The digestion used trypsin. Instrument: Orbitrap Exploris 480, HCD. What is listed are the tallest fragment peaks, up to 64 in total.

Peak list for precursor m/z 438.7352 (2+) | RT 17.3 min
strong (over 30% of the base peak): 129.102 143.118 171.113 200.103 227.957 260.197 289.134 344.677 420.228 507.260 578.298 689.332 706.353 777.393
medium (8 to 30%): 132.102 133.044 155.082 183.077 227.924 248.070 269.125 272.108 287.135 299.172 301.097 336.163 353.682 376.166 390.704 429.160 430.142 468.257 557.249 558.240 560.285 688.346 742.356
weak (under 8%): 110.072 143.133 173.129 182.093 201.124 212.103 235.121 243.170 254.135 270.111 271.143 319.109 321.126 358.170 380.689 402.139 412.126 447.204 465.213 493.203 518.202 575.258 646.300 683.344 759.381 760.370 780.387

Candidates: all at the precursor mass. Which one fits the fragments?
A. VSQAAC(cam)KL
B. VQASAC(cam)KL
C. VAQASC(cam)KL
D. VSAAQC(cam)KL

C (VAQASC(cam)KL). Number of matched b and y ions: 4 for A, 6 for B, 11 for C and 4 for D.

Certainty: 99%
Ions assigned: {"132.102": "y1 +L", "260.197": "y2 +K", "420.228": "y3 +C(cam)", "507.260": "y4 +S", "254.135": "y4++", "578.298": "y5 +A", "706.353": "y6 +Q", "353.682": "y6++", "777.393": "y7 +A", "171.113": "b2 +VA", "299.172": "b3 +Q", "243.170": "y2-NH3", "560.285": "y5-H2O", "688.346": "y6-H2O", "689.332": "y6-NH3", "344.677": "y6-H2O++", "759.381": "y7-H2O", "760.370": "y7-NH3", "380.689": "y7-NH3++", "143.118": "a2", "200.103": "int(AQ)", "248.070": "int(SC(cam))", "269.125": "int(QAS-H2O)", "287.135": "int(QAS)", "289.134": "int(C(cam)K)", "301.097": "int(ASC(cam)-H2O)", "319.109": "int(ASC(cam))", "358.170": "int(AQAS)", "376.166": "int(SC(cam)K)", "447.204": "int(ASC(cam)K)", "133.044": "immonium C(cam)"}